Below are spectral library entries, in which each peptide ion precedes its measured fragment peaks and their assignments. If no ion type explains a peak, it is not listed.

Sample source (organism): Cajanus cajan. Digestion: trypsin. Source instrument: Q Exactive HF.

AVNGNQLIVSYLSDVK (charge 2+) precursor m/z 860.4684
130.086 11 y1-NH3+
136.076 20 Imm-Y
143.118 31 a2+
147.113 8 y1+
171.113 11 b2+
172.072 10 internal NG
243.109 8 internal NQ
246.181 34 y2+
285.156 8 b3+
286.114 9 internal NGN
342.178 8 b4+
448.241 38 y4+
561.324 24 y5+
567.251 21 b6-NH3+
680.336 9 b7-NH3+
724.389 27 y6+
811.420 82 y7+
910.488 100 y8+
1023.574 88 y9+
1136.657 61 y10+
1247.688 10 y11-NH3+
1264.712 9 y11+
1435.776 18 y13+
P(correct): 0.99

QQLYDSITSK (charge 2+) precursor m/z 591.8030
130.086 26 y1-NH3+
136.076 71 Imm-Y
147.113 42 y1+
234.145 71 y2+
239.114 54 b2-H2O+
240.098 86 b2-NH3+
335.192 99 y3+
352.198 22 b3-H2O+
353.181 36 b3-NH3+
535.309 69 y5+
582.798 39 parent-H2O++
630.286 39 b5-H2O+
650.335 96 y6+
717.318 39 b6-H2O+
813.400 100 y7+
926.482 57 y8+
P(correct): 0.99

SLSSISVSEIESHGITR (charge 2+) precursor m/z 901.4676
173.128 33 a2+
175.119 4 y1+
201.123 32 b2+
270.144 15 b3-H2O+
288.154 5 b3+
357.177 24 b4-H2O+
375.186 4 b4+
446.271 11 y4+
470.259 15 b5-H2O+
657.837 4 y12++
670.363 25 y6+
757.894 3 y14++
799.406 21 y7+
912.486 25 y8+
1041.527 20 y9+
1111.539 3 y10-NH3+
1128.564 100 y10+
1227.628 33 y11+
1296.650 3 y12-H2O+
1314.663 89 y12+
1427.739 12 y13+
1514.774 5 y14+
1601.795 3 y15+
P(correct): 0.99

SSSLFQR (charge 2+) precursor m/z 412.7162
147.076 34 a2+
157.061 15 b2-H2O+
158.092 11 y1-NH3+
173.129 23 internal SL-CO
175.071 19 b2+
175.119 57 y1+
183.113 4 internal SL-H2O
201.124 9 internal SL
244.093 16 b3-H2O+
276.135 7 internal FQ
286.151 15 y2-NH3+
303.177 21 y2+
433.217 16 y3-NH3+
450.246 100 y3+
563.330 44 y4+
632.351 4 y5-H2O+
650.362 92 y5+
737.393 16 y6+
P(correct): 0.99

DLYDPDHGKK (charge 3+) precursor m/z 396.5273
130.087 7 y1-NH3+
136.076 61 Imm-Y
147.113 10 y1+
186.124 6 internal GK
195.088 9 internal HG
201.123 100 a2+
213.087 4 internal DP
229.119 2 b2+
251.102 17 internal YD-CO
279.097 12 internal YD
323.182 10 internal HGK
332.183 9 y6-H2O++
332.229 8 y3+
341.188 27 y6++
350.147 7 internal PDH
407.166 3 internal PDHG
451.279 3 y4-H2O+
469.288 33 y4+
535.262 13 internal PDHGK
584.317 10 y5+
663.358 6 y6-H2O+
681.367 39 y6+
796.400 3 y7+
P(correct): 0.99

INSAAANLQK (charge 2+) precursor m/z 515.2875
130.086 78 y1-NH3+
147.113 59 y1+
186.088 25 internal AN
200.140 29 a2+
211.107 64 b2-NH3+
228.134 54 b2+
257.124 30 internal AAN
258.145 52 y2-NH3+
275.170 25 y2+
388.255 22 y3+
502.298 30 y4+
573.335 74 y5+
644.372 100 y6+
715.411 23 y7+
802.446 92 y8+
899.459 31 y9-NH3+
P(correct): 0.99